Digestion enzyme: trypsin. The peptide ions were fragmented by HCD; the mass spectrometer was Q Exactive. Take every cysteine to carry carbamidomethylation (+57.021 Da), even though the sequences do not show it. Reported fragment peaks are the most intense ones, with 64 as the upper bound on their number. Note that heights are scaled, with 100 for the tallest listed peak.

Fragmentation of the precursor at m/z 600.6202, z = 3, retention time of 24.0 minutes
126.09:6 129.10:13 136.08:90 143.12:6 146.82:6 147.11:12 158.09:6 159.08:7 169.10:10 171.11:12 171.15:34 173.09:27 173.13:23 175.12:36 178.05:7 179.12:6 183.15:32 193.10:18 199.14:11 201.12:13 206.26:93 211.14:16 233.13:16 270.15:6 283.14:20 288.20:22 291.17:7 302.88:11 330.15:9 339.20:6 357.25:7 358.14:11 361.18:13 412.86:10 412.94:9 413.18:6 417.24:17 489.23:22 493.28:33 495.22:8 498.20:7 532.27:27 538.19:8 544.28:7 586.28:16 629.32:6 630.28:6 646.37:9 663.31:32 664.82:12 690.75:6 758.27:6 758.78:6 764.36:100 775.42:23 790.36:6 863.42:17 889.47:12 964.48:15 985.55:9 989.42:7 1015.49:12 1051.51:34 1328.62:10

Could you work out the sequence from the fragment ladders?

A neutral mass of 1798.839 Da follows from the precursor at m/z 600.6202 with charge 3+.

The y ladder begins at 19.018 (water plus a proton) and is read from the C-terminus:
y1 175.12: +156.10 = R
y2 288.20: +113.08 = L/I
y3 417.24: +129.04 = E
y4 532.27: +115.03 = D
y5 663.31: +131.04 = M
y6 764.36: +101.05 = T
y7 863.42: +99.06 = V
y8 964.48: +101.06 = T
y9 1051.51: +87.03 = S
The last y ion falls 748.34 short of MH+, which corresponds to unidentified residues

b ions, from the N-terminus, starting at a proton (1.007):
b2 201.12: +200.11 = maybe L/I + S, or T + V; order not shown
b? 489.23: +288.11 = maybe C(+57.02) + K; order not shown
b? 586.28: +97.05 = P

Joining the ladders at b 586.28 and y 1051.51: 163.06 = Y

The steps fix <200.11><288.11>PYSTVTMDELR, where a mass stands for residues that they leave open. L = Leu or Ile.

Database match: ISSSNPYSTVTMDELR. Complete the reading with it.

200.11 Da is IS, whose residues add up to 200.116.
288.11 Da is SSN, whose residues add up to 288.107.
The peptide's calculated mass is 1798.841 Da.

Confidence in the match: 99%
Matched peaks: 136.08 = imm(Y); 158.09 = y1-NH3; 173.13 = a2; 175.12 = y1; 201.12 = b2; 270.15 = b3-H2O; 288.20 = y2; 417.24 = y3; 489.23 = b5; 532.27 = y4; 586.28 = b6; 663.31 = y5; 764.36 = y6; 863.42 = y7; 964.48 = y8; 1051.51 = y9